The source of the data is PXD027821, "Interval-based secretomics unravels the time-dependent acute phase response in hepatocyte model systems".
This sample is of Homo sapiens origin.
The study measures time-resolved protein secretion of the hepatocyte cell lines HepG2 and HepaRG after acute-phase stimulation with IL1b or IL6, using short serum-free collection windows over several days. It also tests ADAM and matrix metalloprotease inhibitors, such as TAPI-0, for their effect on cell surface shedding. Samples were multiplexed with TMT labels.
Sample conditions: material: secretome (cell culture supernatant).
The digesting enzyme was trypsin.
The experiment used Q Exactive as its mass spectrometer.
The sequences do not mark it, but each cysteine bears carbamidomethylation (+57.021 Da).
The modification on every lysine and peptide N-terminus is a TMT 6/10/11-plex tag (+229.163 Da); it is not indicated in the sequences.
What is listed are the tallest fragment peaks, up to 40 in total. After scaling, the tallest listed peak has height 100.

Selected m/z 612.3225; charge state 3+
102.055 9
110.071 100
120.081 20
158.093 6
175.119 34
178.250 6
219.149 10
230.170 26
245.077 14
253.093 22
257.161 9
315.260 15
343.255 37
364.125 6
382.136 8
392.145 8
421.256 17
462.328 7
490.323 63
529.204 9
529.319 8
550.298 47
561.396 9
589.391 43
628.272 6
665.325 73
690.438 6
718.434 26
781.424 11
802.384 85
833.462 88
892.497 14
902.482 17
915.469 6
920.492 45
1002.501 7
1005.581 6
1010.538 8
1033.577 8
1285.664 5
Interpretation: LFVEDSIHDEFVR (confidence 99%)
PTMs: only the fixed ones
Theoretical neutral mass: 1833.9464 Da
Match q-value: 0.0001
Neutral mass: 1833.946 Da
Residues the ladder does not order: F11-V12
Assigned peaks:
175.12: y1
421.26: y3
550.30: y4
665.33: y5
802.38: y6
915.47: y7
1002.50: y8
343.26: b1
490.32: b2
589.39: b3
718.43: b4
833.46: b5
920.49: b6
1033.58: b7
1285.66: b9
158.09: y1-17
257.16: y2-17
902.48: b6-18
315.26: a1
462.33: a2
561.40: a3
690.44: a4
892.50: a6
1005.58: a7
245.08: ED internal
253.09: HD internal
364.13: HDE-18 internal
382.14: HDE internal
392.15: DEF internal
529.20: HDEF internal
102.06: imm E
110.07: imm H
120.08: imm F
230.17: cleaved tag